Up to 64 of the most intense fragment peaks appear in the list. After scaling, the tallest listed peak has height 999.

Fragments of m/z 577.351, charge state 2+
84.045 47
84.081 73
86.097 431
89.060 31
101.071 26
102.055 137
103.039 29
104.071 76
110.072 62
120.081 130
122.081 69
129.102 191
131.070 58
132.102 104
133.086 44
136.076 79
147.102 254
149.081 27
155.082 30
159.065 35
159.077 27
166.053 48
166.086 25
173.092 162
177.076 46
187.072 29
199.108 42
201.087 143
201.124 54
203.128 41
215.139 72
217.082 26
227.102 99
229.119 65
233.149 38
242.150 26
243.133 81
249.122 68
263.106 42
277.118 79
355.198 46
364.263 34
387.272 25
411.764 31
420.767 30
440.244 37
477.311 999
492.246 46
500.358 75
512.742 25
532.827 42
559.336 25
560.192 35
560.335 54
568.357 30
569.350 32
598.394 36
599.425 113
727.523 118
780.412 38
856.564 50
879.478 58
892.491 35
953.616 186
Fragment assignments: 132.102 [y1], 387.272 [y3], 500.358 [y4], 599.425 [y5], 727.523 [y6], 364.263 [y6++], 856.564 [y7], 953.616 [y8], 477.311 [y8++], 201.087 [b2], 532.827 [y9-H2O++], 173.092 [a2], 199.108 [internal EP-CO], 227.102 [internal EP], 355.198 [internal PEK], 84.045 [Imm-E-H2O], 84.081 [Imm-K-NH3], 86.097 [Imm-L/I], 102.055 [Imm-E]
Ranked matches:
* AEPEKVLRVL [99%]
Formula: C52H92N14O15 | Intensity explained: 55% | Backbone bonds with an ion: 7 of 9 | Protein: Filamin-A-interacting protein 1 (FILIP1, Q7Z7B0) | Position in protein: 118-127 | Protein's organism: Homo sapiens

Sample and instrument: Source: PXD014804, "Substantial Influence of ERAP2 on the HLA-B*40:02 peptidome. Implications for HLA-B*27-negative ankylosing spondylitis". Origin (species): Homo sapiens. The study asks how the aminopeptidase ERAP2 shapes the peptide repertoire presented by HLA-B*40:02, an MHC class I allele linked to ankylosing spondylitis. HLA-B*40:02-bound peptides from wild-type and CRISPR ERAP2-knockout C1R-B*40:02 transfectant cells were compared by label-free quantitative LC-MS/MS, with three independent preparations per cell line. Conditions of this sample: strain: HMy2.C1R transfected with HLA-B*40:02; material: B lymphoblastoid cells; extract: HLA class I-bound peptides (W6/32 immunoaffinity, acid elution). The peptides were measured without protease digestion. Instrument: Q Exactive, HCD.